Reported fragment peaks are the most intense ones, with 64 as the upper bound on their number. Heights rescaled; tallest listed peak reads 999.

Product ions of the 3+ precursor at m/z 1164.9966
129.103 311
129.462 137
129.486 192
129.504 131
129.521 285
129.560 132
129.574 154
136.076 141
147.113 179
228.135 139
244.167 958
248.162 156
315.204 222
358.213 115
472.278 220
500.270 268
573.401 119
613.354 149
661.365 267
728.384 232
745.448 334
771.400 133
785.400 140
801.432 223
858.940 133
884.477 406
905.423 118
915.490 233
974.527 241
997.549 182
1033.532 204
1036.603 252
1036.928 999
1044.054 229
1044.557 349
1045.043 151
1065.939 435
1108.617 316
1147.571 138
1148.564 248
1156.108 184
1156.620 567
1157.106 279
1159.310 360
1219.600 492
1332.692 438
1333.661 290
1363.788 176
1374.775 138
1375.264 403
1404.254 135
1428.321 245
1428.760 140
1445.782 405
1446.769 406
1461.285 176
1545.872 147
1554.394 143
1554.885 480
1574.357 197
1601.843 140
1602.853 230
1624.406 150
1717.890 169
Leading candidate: GIGASPGVESGKVKIISEIEEIGRILDGDILVTK, about even
Neutral mass: 3491.968 Da
Annotated peaks: y1 147.113; y2 248.162; y5 573.401; y7 745.448; y29++ 1554.394; b3 228.135; b27++ 1374.775; y1-H2O 129.103; y29-NH3++ 1545.872; y31-H2O++ 1624.406; parent-NH3+++ 1159.310; y29++ 13C 1554.885

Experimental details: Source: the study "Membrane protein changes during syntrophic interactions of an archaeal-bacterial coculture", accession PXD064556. The study covers Nitratidesulfovibrio vulgaris str. Hildenborough and Methanococcus maripaludis S2. Proteins were proteolysed with trypsin. Fragmentation was carried out by HCD, with Orbitrap Exploris 480 as the instrument.